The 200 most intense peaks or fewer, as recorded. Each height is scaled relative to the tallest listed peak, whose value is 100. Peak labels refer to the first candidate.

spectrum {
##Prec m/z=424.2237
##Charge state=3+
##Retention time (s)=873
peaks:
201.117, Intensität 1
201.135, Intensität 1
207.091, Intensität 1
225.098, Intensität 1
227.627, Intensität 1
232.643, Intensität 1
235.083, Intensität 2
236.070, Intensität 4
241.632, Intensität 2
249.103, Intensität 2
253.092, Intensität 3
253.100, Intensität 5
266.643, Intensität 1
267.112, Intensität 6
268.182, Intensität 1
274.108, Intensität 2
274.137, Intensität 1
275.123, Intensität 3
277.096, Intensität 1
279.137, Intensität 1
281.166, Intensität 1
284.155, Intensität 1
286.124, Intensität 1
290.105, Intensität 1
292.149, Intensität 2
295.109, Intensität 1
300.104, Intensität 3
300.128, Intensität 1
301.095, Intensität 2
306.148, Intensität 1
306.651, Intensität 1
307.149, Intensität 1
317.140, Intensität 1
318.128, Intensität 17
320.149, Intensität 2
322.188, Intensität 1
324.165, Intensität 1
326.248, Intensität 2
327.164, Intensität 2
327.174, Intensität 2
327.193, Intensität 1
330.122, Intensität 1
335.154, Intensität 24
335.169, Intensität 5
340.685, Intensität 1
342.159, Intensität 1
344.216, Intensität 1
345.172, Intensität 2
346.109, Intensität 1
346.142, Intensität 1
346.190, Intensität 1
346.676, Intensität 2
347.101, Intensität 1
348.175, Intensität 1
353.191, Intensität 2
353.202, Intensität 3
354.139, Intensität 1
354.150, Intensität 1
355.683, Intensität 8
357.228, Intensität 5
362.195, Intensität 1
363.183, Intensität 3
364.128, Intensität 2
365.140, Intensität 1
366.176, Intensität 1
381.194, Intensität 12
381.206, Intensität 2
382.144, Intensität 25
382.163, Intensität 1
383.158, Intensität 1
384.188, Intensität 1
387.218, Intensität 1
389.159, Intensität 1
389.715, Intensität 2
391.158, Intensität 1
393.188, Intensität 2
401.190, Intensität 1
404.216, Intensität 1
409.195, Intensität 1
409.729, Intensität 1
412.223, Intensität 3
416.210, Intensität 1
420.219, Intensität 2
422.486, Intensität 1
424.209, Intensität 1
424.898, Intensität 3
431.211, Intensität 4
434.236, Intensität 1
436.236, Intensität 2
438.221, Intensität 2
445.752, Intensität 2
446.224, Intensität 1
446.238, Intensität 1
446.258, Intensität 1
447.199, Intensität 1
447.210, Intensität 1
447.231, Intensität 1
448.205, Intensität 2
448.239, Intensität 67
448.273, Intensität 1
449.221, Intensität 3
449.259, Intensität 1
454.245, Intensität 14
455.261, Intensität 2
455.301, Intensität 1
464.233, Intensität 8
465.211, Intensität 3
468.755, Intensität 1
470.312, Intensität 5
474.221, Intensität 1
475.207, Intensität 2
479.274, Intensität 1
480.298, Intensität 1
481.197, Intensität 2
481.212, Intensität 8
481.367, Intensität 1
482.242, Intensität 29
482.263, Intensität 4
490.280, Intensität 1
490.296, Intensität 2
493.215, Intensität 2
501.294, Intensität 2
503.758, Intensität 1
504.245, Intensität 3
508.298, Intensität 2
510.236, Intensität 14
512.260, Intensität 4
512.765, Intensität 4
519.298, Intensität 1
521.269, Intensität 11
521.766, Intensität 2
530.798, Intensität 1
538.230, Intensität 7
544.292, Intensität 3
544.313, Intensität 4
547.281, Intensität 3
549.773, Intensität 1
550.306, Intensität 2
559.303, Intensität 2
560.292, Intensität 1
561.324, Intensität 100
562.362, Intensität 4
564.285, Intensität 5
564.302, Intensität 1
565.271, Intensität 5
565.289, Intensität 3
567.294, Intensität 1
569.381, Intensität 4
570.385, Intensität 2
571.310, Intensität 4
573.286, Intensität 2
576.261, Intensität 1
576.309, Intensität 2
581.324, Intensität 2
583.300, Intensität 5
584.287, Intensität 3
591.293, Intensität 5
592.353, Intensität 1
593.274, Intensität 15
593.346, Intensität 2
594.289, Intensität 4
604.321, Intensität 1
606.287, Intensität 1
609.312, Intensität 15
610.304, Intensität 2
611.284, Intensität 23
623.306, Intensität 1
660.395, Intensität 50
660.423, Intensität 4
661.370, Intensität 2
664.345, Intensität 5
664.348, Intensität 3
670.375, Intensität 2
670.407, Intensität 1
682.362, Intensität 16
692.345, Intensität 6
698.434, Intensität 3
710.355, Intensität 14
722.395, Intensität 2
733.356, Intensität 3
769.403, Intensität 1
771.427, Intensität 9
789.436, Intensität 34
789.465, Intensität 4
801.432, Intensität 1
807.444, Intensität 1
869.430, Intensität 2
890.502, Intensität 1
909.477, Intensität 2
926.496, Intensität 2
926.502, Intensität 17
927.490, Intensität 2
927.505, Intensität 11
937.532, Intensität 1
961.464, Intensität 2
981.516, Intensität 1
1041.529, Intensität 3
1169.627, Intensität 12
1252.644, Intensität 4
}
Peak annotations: 335.154 [y(2) +C[Carbamidomethyl]R], 448.239 [y(3) +I], 561.324 [y(4) +L], 281.166 [y(4) 2+], 660.395 [y(5) +V], 789.436 [y(6) +E], 926.496 [y(7) +H], 1041.529 [y(8) +D], 521.269 [y(8) 2+], 1169.627 [y(9) +K], 482.242 [b(4)], 611.284 [b(5) +E], 306.148 [b(5) 2+], 710.355 [b(6) +V], 355.683 [b(6) 2+], 412.223 [b(7) 2+ +L], 318.128 [y(2)-NH3], 431.211 [y(3)-NH3], 544.292 [y(4)-NH3], 322.188 [y(5)-NH3 2+], 771.427 [y(6)-H2O], 909.477 [y(7)-NH3], 512.260 [y(8)-H2O 2+], 576.309 [y(9)-H2O 2+], 327.164 [b(3)-H2O], 464.233 [b(4)-H2O], 465.211 [b(4)-NH3], 593.274 [b(5)-H2O], 692.345 [b(6)-H2O], 346.676 [b(6)-H2O 2+], 454.245 [a(4)], 682.362 [a(6)], 249.103 [internal-HE-H2O], 267.112 [internal-HE], 326.248 [internal-VLI], 381.194 [internal-KDH], 481.212 [internal-DHEV], 510.236 [internal-KDHE], 512.765 [y(8)-H2O 2+ M+1], 521.766 [y(8) 2+ M+1]
Peptide candidates:
- TKDHEVLIC[Carbamidomethyl]R (prob. 99%)
Monoisotopic mass: 1269.6500 Da
Error: -0.5 ppm
Explained intensity: 59%
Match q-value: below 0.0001
Observed mass: 1269.649 Da

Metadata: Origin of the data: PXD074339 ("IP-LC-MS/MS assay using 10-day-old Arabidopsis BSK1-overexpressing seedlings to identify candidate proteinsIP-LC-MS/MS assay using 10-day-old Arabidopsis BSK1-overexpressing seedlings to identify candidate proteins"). The sample was taken from Arabidopsis thaliana. Sample conditions: material: seedlings; time: 10 days; extract: anti-GFP immunoprecipitation. The protein sample was treated with trypsin for digestion. Instrument and fragmentation method: timsTOF Pro, CID.